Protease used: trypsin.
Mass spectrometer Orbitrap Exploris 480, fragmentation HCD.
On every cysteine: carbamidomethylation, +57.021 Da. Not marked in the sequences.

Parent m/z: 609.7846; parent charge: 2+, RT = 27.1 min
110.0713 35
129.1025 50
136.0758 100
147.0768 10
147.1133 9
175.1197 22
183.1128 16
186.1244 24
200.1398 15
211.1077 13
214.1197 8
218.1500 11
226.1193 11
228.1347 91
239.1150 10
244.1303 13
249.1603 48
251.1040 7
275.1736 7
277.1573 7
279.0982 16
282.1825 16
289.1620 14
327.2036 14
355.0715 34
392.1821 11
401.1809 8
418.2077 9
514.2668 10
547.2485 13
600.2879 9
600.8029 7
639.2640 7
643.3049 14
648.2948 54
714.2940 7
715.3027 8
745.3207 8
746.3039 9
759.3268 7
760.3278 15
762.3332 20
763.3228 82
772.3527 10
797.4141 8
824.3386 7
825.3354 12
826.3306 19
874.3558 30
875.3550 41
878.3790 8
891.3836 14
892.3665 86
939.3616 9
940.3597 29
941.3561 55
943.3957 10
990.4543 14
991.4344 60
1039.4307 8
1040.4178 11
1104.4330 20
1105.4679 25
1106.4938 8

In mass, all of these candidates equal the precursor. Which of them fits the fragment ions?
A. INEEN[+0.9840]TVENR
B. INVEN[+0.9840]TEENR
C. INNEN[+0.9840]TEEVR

Chosen: B (INVEN[+0.9840]TEENR).

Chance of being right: 99%
Fragment annotation:
- 175.1197: y1
- 186.1244: NV-28 internal
- 200.1398: a2
- 211.1077: b2-17
- 214.1197: NV internal
- 228.1347: b2
- 289.1620: y2
- 327.2036: b3
- 401.1809: y3-17
- 418.2077: y3
- 547.2485: y4
- 648.2948: y5
- 746.3039: y6-17
- 763.3228: y6
- 874.3558: y7-18
- 892.3665: y7
- 991.4344: y8
- 1105.4679: y9